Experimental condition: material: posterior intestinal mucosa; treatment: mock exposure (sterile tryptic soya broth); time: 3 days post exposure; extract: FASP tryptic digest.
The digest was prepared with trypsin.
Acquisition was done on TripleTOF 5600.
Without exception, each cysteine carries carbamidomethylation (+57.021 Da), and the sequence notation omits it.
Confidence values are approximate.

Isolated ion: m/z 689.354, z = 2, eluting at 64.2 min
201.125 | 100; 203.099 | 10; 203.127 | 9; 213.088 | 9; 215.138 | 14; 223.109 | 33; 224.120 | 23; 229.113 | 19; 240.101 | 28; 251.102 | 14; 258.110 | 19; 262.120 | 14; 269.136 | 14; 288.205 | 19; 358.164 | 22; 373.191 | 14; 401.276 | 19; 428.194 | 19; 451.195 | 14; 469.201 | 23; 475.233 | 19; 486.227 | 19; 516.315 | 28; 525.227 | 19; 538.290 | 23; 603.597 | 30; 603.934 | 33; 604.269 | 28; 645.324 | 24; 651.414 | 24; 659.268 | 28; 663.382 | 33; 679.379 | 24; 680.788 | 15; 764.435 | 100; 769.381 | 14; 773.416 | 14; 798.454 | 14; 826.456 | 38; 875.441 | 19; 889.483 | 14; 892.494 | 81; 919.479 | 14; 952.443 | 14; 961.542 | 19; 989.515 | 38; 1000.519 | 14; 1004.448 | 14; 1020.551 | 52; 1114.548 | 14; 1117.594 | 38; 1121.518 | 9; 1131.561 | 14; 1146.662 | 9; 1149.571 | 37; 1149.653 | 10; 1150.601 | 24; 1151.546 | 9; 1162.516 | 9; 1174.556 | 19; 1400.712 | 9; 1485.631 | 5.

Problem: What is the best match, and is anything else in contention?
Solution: DIEQQTFDIIR
Estimated confidence: secure

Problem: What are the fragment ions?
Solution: {"201.13": "a2", "764.44": "y6", "892.49": "y7", "1020.55": "y8", "663.38": "y5", "516.32": "y4", "469.20": "b4-NH3", "358.16": "b3", "486.23": "b4", "288.21": "y2"}

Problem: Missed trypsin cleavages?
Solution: No missed cleavages.

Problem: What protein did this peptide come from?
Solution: Bcl-2-like protein 15 (GSONMT00052850001, A0A060X2C0), residues 5 to 15.

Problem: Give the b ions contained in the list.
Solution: b3 and b4.

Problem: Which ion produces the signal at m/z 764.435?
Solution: Assignment for m/z 764.435: y6, i.e. the last 6 residues (TFDIIR), charge 1+.